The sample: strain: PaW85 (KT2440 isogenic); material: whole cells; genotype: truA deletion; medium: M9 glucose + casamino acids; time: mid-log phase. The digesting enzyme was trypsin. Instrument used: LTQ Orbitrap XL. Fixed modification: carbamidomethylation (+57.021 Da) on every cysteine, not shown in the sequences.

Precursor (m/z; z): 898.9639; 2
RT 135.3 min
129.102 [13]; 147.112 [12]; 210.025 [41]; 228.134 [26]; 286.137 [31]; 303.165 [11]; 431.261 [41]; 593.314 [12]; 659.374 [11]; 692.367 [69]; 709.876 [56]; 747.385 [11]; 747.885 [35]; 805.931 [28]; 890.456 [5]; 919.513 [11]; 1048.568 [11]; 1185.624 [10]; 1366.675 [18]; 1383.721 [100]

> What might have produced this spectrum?
#1 ADVQPTHEFILDNGLK	99%

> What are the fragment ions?
147.112 y1, 431.261 y4, 659.374 y6, 919.513 y8, 1048.568 y9, 1185.624 y10, 593.314 y10++, 1383.721 y12, 692.367 y12++, 805.931 y14++, 286.137 b3, 1366.675 b12, 129.102 y1-H2O, 747.385 y13-H2O++, 747.885 y13-NH3++, 890.456 parent-NH3++, 228.134 internal VQ